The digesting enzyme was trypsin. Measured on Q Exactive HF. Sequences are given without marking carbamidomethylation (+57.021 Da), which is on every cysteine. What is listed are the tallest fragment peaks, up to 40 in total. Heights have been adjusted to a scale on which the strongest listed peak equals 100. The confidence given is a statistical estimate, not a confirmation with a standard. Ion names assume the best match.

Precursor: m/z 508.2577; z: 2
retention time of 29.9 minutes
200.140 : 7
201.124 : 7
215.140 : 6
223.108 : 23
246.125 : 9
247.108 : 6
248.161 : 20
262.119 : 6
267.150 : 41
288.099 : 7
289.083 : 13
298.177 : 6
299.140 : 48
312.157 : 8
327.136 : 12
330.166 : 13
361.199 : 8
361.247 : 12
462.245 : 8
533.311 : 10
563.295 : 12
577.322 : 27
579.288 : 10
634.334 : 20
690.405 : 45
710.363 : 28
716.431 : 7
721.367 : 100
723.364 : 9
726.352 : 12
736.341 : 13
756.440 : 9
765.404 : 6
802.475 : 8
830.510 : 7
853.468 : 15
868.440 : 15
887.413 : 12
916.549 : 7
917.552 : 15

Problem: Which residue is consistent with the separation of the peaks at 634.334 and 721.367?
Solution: It works out to 87.033, which fits serine (S) (residue mass 87.032).

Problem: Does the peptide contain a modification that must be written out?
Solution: Nope.

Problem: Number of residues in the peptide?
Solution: 9 residues long.

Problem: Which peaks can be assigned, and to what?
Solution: y7 (721.367); a2 (267.150); y5 (577.322); y6 (634.334); y8 (868.440)

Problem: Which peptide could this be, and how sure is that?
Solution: FFSGGMITR 0.99

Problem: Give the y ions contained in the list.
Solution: y5, y6, y7 and y8.

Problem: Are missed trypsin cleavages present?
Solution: Zero missed sites.

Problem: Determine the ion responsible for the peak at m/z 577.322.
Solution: mz=577.322; ion=y5; description=the last 5 residues (GMITR), charge 1+

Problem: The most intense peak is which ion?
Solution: Peak at m/z 721.367, assigned y7: the last 7 residues (SGGMITR), charge 1+.